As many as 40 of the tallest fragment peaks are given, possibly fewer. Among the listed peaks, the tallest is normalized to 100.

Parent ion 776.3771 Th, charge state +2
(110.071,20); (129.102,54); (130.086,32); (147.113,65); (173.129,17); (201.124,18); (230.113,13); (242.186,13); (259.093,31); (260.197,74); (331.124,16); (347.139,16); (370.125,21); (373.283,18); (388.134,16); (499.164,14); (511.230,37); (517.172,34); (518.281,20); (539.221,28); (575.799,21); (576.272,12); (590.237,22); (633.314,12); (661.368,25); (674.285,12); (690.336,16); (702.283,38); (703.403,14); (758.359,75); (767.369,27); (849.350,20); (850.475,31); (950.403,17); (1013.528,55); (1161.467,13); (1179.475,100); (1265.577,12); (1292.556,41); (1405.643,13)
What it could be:
- ATNDHYFTNDILK	confident
Mods: none
Monoisotopic mass: 1550.7365 Da
Error: +2.0 ppm
Bond coverage: 10 of 12
Measured neutral mass: 1550.740 Da
Peptide ends: one end was not made by the enzyme
Annotated peaks:
(110.071,20) "H immonium"; (129.102,54) "y1-H2O"; (130.086,32) "y1-NH3"; (147.113,65) "y1"; (173.129,17) "unknown"; (201.124,18) "unknown"; (230.113,13) "unknown"; (242.186,13) "y2-H2O"; (259.093,31) "unknown"; (260.197,74) "y2"; (331.124,16) "internal-TND"; (347.139,16) "unknown"; (370.125,21) "unknown"; (373.283,18) "y3"; (388.134,16) "unknown"; (499.164,14) "unknown"; (511.230,37) "a5"; (517.172,34) "unknown"; (518.281,20) "unknown"; (539.221,28) "b5"; (575.799,21) "y9++"; (576.272,12) "unknown"; (590.237,22) "b10++"; (633.314,12) "y10++"; (661.368,25) "unknown"; (674.285,12) "unknown"; (690.336,16) "y11++"; (702.283,38) "b6"; (703.403,14) "y6"; (758.359,75) "unknown"; (767.369,27) "parent-H2O++"; (849.350,20) "b7"; (850.475,31) "y7"; (950.403,17) "b8"; (1013.528,55) "y8"; (1161.467,13) "b10-H2O"; (1179.475,100) "b10"; (1265.577,12) "unknown"; (1292.556,41) "b11"; (1405.643,13) "b12"

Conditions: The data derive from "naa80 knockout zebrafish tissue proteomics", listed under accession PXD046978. Biological source: Danio rerio. Recorded for this sample: material: gut; genotype: wild type. Proteins were subjected to digestion with trypsin. Fragmentation was carried out by HCD, with Orbitrap Exploris 480 as the instrument.